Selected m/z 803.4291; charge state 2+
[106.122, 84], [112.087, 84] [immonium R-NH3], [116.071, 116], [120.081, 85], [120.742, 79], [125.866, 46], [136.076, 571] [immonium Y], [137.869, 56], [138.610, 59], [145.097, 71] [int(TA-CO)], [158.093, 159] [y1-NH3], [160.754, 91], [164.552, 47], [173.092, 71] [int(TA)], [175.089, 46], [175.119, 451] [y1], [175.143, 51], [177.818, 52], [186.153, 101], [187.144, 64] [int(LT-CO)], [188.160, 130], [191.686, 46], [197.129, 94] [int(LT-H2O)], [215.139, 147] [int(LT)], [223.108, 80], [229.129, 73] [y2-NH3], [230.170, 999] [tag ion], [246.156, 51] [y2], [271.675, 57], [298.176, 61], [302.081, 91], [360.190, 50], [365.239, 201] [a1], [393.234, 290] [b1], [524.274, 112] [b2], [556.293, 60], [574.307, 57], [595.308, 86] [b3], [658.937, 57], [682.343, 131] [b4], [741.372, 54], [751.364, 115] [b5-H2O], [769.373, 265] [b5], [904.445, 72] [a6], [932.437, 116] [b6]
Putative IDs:
- (tmt)-YMASSYLTLTAR 99%
Chemical formula: C69[13C]4H117N16[15N]O21S
Precursor error: +0.1 ppm
Intensity explained: 72%
Cleavages seen: 8 of 11
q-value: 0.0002
Observed mass: 1604.844 Da
Stretches of unproven order: L7-T10

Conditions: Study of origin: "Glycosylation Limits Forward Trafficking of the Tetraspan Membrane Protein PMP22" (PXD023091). The sample comes from Homo sapiens. Protein cleavage by trypsin. Dissociation method: HCD.